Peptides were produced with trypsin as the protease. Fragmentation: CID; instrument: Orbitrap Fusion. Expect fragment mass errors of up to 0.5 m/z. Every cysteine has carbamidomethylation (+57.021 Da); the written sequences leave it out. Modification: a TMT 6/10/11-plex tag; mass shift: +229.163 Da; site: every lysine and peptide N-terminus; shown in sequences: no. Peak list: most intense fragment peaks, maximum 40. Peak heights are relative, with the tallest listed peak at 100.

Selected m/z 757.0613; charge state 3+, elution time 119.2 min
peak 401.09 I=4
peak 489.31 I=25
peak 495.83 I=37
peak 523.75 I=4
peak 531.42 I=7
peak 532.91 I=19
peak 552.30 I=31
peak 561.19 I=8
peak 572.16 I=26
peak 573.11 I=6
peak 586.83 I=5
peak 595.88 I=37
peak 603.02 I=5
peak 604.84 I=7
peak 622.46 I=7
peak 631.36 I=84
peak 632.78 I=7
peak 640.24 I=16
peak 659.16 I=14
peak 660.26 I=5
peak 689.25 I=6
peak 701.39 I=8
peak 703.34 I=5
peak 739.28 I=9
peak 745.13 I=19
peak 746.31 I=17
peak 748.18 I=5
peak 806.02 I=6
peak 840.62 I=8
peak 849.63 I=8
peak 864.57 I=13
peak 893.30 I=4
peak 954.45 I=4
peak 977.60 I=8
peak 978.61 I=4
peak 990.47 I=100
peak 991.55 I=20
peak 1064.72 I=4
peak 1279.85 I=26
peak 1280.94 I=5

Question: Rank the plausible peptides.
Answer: ISTGLYLSGSAPFSSPGNER
Assignment confidence: confident
Other possibilities: none in contention

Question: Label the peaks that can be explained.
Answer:
* 572.16 = y5
* 659.16 = y6
* 893.30 = y8
* 990.47 = y9
* 495.83 = y9²⁺
* 703.34 = y14²⁺
* 701.39 = b5
* 864.57 = b6
* 977.60 = b7
* 489.31 = b7²⁺
* 1064.72 = b8
* 532.91 = b8²⁺
* 604.84 = b10²⁺
* 1279.85 = b11
* 640.24 = b11²⁺
* 806.02 = b14²⁺
* 849.63 = b15²⁺
* 401.09 = y3-NH3
* 595.88 = b10-H2O²⁺
* 631.36 = b11-H2O²⁺
* 840.62 = b15-H2O²⁺
* 573.11 = y5 iso1
* 660.26 = y6 iso1
* 978.61 = b7 iso1
* 991.55 = y9 iso1
* 1280.94 = b11 iso1

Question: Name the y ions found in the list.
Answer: y5, y6, y8, y9 and y14.

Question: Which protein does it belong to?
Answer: Uncharacterized protein (PAPYR_1066, A0ABQ8UTG9), residues 206 to 225.

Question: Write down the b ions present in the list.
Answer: b5, b6, b7, b8, b10, b11, b14 and b15.

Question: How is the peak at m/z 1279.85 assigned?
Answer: The ion b11 accounts for m/z 1279.85: the first 11 residues (ISTGLYLSGSA), charge 1+.